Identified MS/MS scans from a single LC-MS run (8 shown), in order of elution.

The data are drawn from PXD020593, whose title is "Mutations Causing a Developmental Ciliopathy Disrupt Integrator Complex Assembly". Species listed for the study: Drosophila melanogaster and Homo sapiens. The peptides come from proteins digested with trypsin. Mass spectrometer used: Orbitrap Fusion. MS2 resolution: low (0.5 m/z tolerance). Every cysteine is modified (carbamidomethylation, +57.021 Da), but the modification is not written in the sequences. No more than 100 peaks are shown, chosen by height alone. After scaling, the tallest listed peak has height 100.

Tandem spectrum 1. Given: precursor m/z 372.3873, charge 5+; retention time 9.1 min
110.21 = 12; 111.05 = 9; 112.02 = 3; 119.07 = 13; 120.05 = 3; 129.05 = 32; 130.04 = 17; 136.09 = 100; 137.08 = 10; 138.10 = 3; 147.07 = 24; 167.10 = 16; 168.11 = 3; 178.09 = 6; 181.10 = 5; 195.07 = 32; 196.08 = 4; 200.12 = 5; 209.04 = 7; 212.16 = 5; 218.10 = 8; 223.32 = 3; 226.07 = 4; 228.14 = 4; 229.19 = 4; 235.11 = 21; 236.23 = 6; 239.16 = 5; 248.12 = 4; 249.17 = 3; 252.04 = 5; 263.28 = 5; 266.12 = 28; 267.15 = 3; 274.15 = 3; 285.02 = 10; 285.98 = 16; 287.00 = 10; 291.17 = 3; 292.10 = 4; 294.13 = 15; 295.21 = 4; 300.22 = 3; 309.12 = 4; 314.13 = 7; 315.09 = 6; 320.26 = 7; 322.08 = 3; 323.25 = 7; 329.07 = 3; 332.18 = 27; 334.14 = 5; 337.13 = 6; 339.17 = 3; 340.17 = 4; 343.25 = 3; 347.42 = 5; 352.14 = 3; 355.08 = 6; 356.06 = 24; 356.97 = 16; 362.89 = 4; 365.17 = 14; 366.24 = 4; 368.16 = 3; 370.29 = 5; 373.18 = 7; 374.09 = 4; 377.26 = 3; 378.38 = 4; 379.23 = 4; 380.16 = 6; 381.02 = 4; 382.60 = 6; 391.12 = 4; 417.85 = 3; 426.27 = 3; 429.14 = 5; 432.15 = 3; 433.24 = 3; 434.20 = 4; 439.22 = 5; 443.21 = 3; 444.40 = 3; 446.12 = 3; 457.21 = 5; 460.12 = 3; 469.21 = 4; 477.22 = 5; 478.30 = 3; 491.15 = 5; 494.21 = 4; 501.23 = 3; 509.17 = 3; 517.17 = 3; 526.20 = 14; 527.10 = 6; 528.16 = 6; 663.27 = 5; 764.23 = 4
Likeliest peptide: YVGHAPNQNLTHGHNAK (confidence 99%)
Intensity explained: 34%
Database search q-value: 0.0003
Measured neutral mass: 1856.900 Da
Stretches of unproven order: Y1-H4, P6-T11
What each peak is:
* 147.07 = y1
* 218.10 = y2
* 332.18 = y3
* 167.10 = y3²⁺
* 469.21 = y4
* 526.20 = y5
* 663.27 = y6
* 457.21 = b4
* 528.16 = b5
* 129.05 = y1-H2O
* 292.10 = a3
* 235.11 = a2 or y4²⁺
* 136.09 = imm(Y)
* 527.10 = y5 iso1

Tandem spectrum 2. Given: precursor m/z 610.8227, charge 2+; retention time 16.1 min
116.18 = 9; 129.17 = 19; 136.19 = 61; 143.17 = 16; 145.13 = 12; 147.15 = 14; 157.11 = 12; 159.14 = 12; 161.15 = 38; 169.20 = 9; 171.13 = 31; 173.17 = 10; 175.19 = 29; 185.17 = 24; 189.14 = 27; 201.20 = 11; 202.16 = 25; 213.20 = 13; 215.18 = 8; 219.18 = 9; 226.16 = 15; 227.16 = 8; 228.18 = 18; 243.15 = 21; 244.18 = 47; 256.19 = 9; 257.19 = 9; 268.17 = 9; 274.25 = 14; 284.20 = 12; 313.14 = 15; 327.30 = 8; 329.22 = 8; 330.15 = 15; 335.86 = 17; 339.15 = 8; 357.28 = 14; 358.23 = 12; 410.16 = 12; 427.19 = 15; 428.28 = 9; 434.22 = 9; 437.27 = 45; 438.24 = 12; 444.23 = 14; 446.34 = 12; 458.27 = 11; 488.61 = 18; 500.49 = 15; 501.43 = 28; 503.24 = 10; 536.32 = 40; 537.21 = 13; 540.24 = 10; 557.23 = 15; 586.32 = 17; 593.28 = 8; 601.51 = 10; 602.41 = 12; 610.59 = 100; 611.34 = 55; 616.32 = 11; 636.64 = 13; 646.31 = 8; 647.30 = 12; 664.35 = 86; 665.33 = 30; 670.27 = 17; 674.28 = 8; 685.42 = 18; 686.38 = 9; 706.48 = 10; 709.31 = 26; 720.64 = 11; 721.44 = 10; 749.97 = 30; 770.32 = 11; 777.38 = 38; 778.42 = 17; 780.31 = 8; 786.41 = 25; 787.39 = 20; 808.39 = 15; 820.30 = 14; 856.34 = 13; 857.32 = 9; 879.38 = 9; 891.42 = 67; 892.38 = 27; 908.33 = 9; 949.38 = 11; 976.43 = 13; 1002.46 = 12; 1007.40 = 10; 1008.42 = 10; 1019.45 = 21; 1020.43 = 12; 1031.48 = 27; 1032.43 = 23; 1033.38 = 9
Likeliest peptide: SNQNIQVYVR (confidence 99%)
Intensity explained: 37%
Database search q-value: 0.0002
Measured neutral mass: 1219.631 Da
Stretches of unproven order: S1-N2
What each peak is:
* 175.19 = y1
* 274.25 = y2
* 437.27 = y3
* 536.32 = y4
* 664.35 = y5
* 777.38 = y6
* 891.42 = y7
* 1019.45 = y8
* 202.16 = b2
* 330.15 = b3
* 444.23 = b4
* 557.23 = b5
* 685.42 = b6
* 157.11 = y1-H2O
* 256.19 = y2-H2O
* 257.19 = y2-NH3
* 185.17 = b2-NH3
* 313.14 = b3-NH3
* 427.19 = b4-NH3
* 540.24 = b5-NH3
* 136.19 = imm(Y)
* 438.24 = y3 iso1
* 537.21 = y4 iso1
* 665.33 = y5 iso1
* 686.38 = b6 iso1
* 778.42 = y6 iso1
* 892.38 = y7 iso1
* 1020.43 = y8 iso1

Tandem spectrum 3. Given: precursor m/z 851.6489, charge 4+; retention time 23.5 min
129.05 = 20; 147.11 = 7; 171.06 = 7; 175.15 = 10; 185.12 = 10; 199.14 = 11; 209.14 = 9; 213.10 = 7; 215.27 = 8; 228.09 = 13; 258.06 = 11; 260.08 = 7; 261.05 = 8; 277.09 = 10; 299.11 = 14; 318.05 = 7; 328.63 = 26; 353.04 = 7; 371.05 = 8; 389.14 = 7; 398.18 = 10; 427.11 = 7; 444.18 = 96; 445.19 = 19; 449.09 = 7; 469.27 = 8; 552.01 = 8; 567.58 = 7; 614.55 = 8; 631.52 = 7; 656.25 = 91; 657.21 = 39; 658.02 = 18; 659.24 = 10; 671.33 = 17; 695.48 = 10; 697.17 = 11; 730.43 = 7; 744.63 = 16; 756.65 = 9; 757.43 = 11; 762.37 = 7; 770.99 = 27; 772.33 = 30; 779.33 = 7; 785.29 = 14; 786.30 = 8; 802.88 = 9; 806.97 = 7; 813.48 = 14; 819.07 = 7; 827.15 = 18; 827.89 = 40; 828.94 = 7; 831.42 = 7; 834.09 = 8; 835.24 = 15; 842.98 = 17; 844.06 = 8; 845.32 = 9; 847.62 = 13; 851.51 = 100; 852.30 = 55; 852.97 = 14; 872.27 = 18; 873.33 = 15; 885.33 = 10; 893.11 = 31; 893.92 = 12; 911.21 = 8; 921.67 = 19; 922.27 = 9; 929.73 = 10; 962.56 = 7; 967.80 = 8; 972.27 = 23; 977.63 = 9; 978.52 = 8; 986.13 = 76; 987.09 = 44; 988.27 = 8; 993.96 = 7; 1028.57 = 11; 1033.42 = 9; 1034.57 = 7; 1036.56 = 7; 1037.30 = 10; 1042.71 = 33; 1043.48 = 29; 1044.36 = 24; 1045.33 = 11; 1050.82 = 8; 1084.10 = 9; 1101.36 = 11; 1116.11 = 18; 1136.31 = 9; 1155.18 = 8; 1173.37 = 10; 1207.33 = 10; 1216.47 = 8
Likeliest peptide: KLSTLGPHYHQMFIMGELM(+15.99)EGDSEPDPTAR (confidence 85%); KLSTLGPHYHQMFIM(+15.99)GELMEGDSEPDPTAR (confidence 10%)
Localization is not certain.
Intensity explained: 40%
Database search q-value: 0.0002
Measured neutral mass: 3402.566 Da
Stretches of unproven order: K1-F13, G21-D22, P25-D26, P27-A29
What each peak is, assuming the first:
* 175.15 = y1
* 444.18 = y4
* 656.25 = y6
* 328.63 = y6²⁺
* 785.29 = y7
* 872.27 = y8
* 1044.36 = y10
* 1173.37 = y11
* 770.99 = b13²⁺
* 827.89 = b14²⁺
* 893.11 = b15²⁺
* 921.67 = b16²⁺
* 986.13 = b17²⁺
* 1042.71 = b18²⁺
* 1116.11 = b19²⁺
* 228.09 = y2-H2O
* 427.11 = y4-NH3
* 1033.42 = b18-H2O²⁺
* 445.19 = y4 iso1
* 657.21 = y6 iso1
* 786.30 = y7 iso1
* 1045.33 = y10 iso1

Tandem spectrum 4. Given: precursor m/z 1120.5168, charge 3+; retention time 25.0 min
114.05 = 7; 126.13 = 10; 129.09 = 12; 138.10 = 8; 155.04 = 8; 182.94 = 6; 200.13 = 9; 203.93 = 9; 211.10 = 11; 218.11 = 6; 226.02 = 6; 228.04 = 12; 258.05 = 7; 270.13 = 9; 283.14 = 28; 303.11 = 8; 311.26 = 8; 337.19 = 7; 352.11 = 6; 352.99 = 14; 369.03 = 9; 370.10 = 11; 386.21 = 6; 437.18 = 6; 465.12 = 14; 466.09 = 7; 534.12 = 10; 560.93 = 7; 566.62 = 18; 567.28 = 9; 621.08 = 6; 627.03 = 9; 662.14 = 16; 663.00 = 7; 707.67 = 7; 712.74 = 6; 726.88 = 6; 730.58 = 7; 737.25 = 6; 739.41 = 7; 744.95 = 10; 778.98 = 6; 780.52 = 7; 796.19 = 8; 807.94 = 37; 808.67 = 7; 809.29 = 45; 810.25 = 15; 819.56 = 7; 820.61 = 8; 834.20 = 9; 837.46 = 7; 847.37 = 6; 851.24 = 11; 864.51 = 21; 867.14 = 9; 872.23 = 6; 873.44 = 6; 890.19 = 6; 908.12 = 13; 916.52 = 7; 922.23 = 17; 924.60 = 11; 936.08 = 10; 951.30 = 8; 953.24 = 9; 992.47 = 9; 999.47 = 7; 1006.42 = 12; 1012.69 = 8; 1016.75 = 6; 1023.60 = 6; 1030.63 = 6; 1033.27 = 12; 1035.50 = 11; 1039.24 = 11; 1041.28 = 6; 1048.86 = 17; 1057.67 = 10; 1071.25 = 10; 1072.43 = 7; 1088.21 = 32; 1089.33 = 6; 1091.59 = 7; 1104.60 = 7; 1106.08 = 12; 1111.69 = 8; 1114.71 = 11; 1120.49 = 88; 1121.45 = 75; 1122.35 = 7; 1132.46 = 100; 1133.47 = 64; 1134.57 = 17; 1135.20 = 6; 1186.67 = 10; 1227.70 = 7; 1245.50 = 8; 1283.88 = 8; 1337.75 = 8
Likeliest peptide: INSSCGSSPTHNNGGMGSPGQSLPLIFTEEQR (confidence 90%)
Intensity explained: 32%
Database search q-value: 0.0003
Measured neutral mass: 3358.529 Da
Stretches of unproven order: I1-N2, S3-P9, T10-S18, P19-S22, T28-E30, Q31-R32
What each peak is:
* 303.11 = y2
* 662.14 = y5
* 809.29 = y6
* 1035.50 = y8
* 1132.46 = y9
* 566.62 = y9²⁺
* 1245.50 = y10
* 807.94 = y14²⁺
* 228.04 = b2
* 890.19 = b9
* 1057.67 = b22²⁺
* 872.23 = b9-H2O
* 1048.86 = b22-H2O²⁺
* 534.12 = a5
* 922.23 = y7 or b19²⁺
* 663.00 = y5 iso1
* 810.25 = y6 iso1
* 1133.47 = y9 iso1

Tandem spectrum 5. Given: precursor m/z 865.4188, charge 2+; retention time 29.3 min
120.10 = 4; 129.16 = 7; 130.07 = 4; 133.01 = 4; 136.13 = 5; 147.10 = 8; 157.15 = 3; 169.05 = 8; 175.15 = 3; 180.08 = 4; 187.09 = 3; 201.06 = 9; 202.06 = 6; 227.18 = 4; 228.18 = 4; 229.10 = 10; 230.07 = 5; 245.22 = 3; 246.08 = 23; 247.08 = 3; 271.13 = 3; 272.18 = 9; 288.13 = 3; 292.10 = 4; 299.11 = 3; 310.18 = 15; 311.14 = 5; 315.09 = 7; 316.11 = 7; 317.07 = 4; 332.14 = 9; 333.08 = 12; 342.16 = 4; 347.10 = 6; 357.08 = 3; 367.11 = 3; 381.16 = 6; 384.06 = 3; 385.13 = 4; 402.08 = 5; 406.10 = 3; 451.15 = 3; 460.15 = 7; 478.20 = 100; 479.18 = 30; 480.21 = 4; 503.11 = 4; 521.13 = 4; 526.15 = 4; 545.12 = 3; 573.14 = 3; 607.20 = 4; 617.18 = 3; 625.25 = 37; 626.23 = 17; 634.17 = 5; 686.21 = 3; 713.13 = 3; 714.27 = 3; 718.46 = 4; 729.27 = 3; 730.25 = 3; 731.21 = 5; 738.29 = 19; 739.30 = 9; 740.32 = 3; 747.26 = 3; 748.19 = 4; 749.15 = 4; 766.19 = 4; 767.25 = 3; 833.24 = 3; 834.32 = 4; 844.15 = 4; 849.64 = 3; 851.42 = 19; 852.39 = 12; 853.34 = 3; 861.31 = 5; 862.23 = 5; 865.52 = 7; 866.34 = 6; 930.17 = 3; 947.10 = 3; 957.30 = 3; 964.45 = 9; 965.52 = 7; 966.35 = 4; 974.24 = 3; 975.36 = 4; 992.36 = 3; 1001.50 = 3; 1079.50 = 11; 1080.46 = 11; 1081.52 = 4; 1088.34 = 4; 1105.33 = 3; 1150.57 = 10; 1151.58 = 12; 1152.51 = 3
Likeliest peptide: MNSSCADILLFPAYK (confidence 99%)
Intensity explained: 60%
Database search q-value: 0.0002
Measured neutral mass: 1728.823 Da
Stretches of unproven order: M1-N2, S4-C5
What each peak is:
* 147.10 = y1
* 310.18 = y2
* 381.16 = y3
* 478.20 = y4
* 625.25 = y5
* 738.29 = y6
* 851.42 = y7
* 964.45 = y8
* 1079.50 = y9
* 1150.57 = y10
* 246.08 = b2
* 333.08 = b3
* 766.19 = b7
* 992.36 = b9
* 292.10 = y2-H2O
* 460.15 = y4-H2O
* 607.20 = y5-H2O
* 229.10 = b2-NH3
* 315.09 = b3-H2O
* 316.11 = b3-NH3
* 402.08 = b4-H2O
* 634.17 = b6-NH3
* 748.19 = b7-H2O
* 749.15 = b7-NH3
* 861.31 = b8-H2O
* 862.23 = b8-NH3
* 974.24 = b9-H2O
* 975.36 = b9-NH3
* 120.10 = imm(F)
* 479.18 = y4 iso1
* 626.23 = y5 iso1
* 739.30 = y6 iso1
* 767.25 = b7 iso1
* 852.39 = y7 iso1

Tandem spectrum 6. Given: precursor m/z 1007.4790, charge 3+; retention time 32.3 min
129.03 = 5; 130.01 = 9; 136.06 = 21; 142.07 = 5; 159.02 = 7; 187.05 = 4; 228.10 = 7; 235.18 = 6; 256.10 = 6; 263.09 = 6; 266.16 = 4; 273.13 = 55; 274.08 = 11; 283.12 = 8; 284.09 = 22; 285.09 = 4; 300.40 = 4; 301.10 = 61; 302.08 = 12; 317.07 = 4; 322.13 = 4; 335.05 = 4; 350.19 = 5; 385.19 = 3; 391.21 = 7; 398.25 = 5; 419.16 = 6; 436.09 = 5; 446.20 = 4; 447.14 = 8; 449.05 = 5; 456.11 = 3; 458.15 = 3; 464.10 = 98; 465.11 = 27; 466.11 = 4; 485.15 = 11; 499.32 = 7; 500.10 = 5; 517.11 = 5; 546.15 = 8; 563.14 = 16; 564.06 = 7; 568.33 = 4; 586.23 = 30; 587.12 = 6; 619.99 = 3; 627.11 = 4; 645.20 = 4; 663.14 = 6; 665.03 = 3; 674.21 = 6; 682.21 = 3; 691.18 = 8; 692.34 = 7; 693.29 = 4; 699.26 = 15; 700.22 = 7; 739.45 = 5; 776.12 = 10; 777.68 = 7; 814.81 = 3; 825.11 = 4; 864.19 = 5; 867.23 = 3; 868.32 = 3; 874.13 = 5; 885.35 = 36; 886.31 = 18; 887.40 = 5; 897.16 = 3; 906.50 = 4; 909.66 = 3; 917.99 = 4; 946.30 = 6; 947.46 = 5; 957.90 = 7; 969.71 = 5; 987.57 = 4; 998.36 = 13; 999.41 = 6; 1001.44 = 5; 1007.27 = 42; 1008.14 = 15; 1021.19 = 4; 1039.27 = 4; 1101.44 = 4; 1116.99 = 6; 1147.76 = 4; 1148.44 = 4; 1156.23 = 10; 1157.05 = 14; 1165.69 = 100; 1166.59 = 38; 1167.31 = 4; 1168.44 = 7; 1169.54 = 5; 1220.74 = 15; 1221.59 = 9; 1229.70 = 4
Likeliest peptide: NWYVQPSCATSGDGLSEGLIWLTSNHK (confidence 99%)
Intensity explained: 58%
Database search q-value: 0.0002
Measured neutral mass: 3019.415 Da
Stretches of unproven order: N1-W2, S7-A9, T10-L19, S24-N25, H26-K27
What each peak is:
* 284.09 = y2
* 485.15 = y4
* 586.23 = y5
* 699.26 = y6
* 885.35 = y7
* 998.36 = y8
* 957.90 = y18²⁺
* 1116.99 = y21²⁺
* 1165.69 = y22²⁺
* 301.10 = b2
* 464.10 = b3
* 563.14 = b4
* 691.18 = b5
* 129.03 = y1-H2O
* 130.01 = y1-NH3
* 1220.74 = y23-H2O²⁺
* 546.15 = b4-NH3
* 674.21 = b5-NH3
* 273.13 = a2
* 436.09 = a3
* 136.06 = imm(Y)
* 159.02 = imm(W)
* 465.11 = b3 iso1
* 564.06 = b4 iso1
* 587.12 = y5 iso1
* 700.22 = y6 iso1
* 886.31 = y7 iso1
* 999.41 = y8 iso1

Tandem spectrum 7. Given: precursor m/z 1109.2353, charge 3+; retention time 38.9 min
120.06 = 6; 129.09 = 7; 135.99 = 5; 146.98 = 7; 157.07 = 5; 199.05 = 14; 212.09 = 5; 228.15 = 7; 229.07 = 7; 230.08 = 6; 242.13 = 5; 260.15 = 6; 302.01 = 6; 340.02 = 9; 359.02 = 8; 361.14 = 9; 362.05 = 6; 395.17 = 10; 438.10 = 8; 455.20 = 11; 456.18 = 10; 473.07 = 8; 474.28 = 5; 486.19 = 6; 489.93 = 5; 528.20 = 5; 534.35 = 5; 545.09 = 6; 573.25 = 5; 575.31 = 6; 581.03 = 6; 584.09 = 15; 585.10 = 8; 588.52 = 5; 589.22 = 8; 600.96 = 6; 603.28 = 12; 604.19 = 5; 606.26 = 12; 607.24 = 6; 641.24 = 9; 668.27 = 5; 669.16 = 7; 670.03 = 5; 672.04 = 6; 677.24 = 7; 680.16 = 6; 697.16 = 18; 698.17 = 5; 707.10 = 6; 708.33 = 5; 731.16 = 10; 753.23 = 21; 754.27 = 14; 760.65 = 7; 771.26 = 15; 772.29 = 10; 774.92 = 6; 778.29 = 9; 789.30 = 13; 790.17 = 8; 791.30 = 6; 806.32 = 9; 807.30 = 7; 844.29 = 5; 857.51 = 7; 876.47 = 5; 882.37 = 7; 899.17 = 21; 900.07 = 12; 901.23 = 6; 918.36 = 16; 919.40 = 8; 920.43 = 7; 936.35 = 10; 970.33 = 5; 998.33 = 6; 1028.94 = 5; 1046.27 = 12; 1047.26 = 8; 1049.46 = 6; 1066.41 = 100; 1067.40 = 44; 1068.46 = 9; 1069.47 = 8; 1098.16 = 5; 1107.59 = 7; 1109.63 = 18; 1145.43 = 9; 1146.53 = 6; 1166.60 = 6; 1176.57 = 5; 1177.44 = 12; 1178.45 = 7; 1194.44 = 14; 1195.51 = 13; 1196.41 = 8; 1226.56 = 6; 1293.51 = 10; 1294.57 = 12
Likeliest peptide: LIQTFSVFPNQDEISDVVVQPYNSMLTLK (confidence 90%)
Intensity explained: 35%
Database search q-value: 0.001
Measured neutral mass: 3324.684 Da
Stretches of unproven order: L1-F5, S6-V7, P9-V18, P21-Y22, N23-L26
What each peak is:
* 146.98 = y1
* 260.15 = y2
* 361.14 = y3
* 806.32 = y7
* 1066.41 = y9
* 1194.44 = y10
* 1293.51 = y11
* 603.28 = b5
* 789.30 = b7
* 936.35 = b8
* 1176.57 = y10-H2O
* 1177.44 = y10-NH3
* 438.10 = b4-H2O
* 771.26 = b7-H2O
* 199.05 = a2
* 918.36 = b8-H2O or b16²⁺
* 120.06 = imm(F)
* 135.99 = imm(Y)
* 604.19 = b5 iso1
* 790.17 = b7 iso1
* 1067.40 = y9 iso1
* 1178.45 = y10-NH3 iso1

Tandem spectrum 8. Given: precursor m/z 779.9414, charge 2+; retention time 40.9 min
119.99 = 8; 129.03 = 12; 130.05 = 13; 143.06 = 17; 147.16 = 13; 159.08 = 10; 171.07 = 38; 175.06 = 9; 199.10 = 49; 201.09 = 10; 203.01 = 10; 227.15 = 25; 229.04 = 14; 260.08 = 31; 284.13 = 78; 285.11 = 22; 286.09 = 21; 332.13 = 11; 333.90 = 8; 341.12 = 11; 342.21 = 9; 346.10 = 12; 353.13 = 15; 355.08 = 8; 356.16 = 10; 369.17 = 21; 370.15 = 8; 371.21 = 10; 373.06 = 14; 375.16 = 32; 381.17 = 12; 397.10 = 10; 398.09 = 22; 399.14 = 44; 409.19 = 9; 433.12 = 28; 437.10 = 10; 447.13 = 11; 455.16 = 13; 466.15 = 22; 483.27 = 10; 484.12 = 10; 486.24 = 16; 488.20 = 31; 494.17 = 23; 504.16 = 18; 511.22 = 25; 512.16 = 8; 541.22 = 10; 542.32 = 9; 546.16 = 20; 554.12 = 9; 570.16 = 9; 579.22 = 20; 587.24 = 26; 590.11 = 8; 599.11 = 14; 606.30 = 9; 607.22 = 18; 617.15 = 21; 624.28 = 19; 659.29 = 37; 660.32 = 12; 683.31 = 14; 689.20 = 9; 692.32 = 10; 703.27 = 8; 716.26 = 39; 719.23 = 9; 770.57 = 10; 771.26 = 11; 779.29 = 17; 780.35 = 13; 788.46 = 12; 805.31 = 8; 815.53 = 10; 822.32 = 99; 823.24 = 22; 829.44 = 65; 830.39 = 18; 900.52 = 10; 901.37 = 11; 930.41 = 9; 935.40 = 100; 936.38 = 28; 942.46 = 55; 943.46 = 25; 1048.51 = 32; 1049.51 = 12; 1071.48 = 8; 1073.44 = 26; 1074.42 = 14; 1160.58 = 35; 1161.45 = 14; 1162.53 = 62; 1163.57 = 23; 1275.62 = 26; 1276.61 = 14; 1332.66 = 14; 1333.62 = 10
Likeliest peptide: LGLDSMLLEVIDLK (confidence 99%)
Intensity explained: 37%
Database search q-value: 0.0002
Measured neutral mass: 1557.868 Da
Stretches of unproven order: L1-G2
What each peak is:
* 147.16 = y1
* 260.08 = y2
* 375.16 = y3
* 488.20 = y4
* 587.24 = y5
* 716.26 = y6
* 829.44 = y7
* 942.46 = y8
* 1073.44 = y9
* 1160.58 = y10
* 1275.62 = y11
* 171.07 = b2
* 284.13 = b3
* 399.14 = b4
* 486.24 = b5
* 617.15 = b6
* 1071.48 = b10
* 129.03 = y1-H2O
* 130.05 = y1-NH3
* 381.17 = b4-H2O
* 599.11 = b6-H2O
* 143.06 = a2
* 371.21 = a4
* 830.39 = y7 iso1
* 943.46 = y8 iso1
* 1074.42 = y9 iso1
* 1161.45 = y10 iso1
* 1276.61 = y11 iso1